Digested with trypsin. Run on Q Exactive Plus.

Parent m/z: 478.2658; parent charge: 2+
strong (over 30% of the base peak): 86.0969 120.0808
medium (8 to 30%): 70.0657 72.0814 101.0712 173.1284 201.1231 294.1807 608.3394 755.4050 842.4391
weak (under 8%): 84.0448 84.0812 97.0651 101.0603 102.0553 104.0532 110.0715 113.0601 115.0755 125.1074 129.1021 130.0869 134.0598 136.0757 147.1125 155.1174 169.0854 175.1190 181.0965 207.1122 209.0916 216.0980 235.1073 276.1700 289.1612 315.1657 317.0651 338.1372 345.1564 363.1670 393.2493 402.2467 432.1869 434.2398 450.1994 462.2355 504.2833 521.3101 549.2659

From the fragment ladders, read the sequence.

The precursor ion at m/z 478.2658 carries charge 2+, so its neutral mass is 954.517 Da.

y series from the C-terminal end, starting value H2O + H+ (19.018):
y1 147.1125: +128.0947 = K
y2 294.1807: +147.0682 = F
y3 393.2493: +99.0686 = V
y4 521.3101: +128.0608 = Q
y5 608.3394: +87.0293 = S
y6 755.4050: +147.0656 = F
y7 842.4391: +87.0341 = S
Between the last y ion and the whole peptide (MH+): 113.09 = L/I

This spectrum was matched to LSFSQVFK, which has a computed mass of 954.517 Da. Telling L from I takes more than these masses.

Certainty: firm
Peak assignments:
ion	m/z
immonium L/I	86.0969
immonium F	120.0808
a_2	173.1284
y_6	755.4050
y_7	842.4391
b_2	201.1231
y_2	294.1807
y_5	608.3394
immonium V	72.0814
immonium Q	101.0712
y_1	147.1125
y_1-H2O	129.1021
FSQ internal	363.1670
immonium K-NH3	84.0812
SQ internal	216.0980
SF internal	235.1073
SF-CO internal	207.1122
FSQV internal	462.2355
immonium Q-NH3	84.0448
y_3	393.2493
SQV internal	315.1657
y_1-NH3	130.0869
SFSQ internal	450.1994
FSQ-H2O internal	345.1564
y_2-H2O	276.1700
y_4	521.3101
y_4-NH3	504.2833